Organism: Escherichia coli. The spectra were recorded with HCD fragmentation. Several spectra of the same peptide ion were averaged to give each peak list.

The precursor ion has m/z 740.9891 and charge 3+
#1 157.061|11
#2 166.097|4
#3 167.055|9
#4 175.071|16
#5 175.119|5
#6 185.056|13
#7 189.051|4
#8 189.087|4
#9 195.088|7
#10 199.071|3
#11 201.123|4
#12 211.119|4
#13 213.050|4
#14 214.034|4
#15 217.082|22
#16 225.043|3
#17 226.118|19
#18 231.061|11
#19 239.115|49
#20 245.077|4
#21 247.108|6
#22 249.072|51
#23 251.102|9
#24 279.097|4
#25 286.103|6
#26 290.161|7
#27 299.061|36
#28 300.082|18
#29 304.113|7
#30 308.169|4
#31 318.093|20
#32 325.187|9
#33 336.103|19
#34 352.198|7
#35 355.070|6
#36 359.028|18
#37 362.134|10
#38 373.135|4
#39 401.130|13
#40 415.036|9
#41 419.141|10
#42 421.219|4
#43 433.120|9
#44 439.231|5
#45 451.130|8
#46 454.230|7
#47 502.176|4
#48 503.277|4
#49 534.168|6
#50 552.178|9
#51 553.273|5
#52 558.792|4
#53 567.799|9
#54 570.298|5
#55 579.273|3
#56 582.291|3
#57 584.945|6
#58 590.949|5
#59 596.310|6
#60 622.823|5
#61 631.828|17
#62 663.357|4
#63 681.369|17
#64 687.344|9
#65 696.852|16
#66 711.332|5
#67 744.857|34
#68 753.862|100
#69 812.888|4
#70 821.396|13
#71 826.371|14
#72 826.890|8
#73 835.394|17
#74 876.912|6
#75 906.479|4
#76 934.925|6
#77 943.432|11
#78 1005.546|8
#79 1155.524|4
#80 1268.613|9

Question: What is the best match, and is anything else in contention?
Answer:
* HTLSGGKPQVEGAEDYTDSDD [confident]

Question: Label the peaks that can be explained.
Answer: b15++ (753.86), y2 (249.07), b2 (239.12), b15-H2O++ (744.86), int. TD (217.08), y3-H2O (318.09), int. PQ (226.12), y3 (336.10), b16++ (835.39), b7 (681.37), b13++ (631.83), y2-H2O (231.06), b18++ (943.43), int. TDSD (419.14), b11++ (567.80), int. PQV (325.19), y5 (552.18), int. DY-CO (251.10), b14-H2O++ (687.34), y4-H2O (433.12), y4 (451.13), b10 (1005.55), int. PQVE (454.23), b3 (352.20), int. TDS (304.11), y5-H2O (534.17), b18-NH3++ (934.93), b17-H2O++ (876.91), b12++ (596.31), int. TDS-H2O (286.10), b4 (439.23), b6 (553.27), b13-H2O++ (622.82), b7-H2O (663.36), int. TD-CO (189.09), b10++ (503.28), a2 (211.12), int. GAED (373.14), b11-H2O++ (558.79), int. DY (279.10), int. LS (201.12), b9 (906.48), int. ED (245.08), b4-H2O (421.22), int. PQVEGA (582.29), int. TD-H2O (199.07)

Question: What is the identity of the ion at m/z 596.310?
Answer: That's b12++ at m/z 596.310, in other words the first 12 residues (HTLSGGKPQVEG), charge 2+.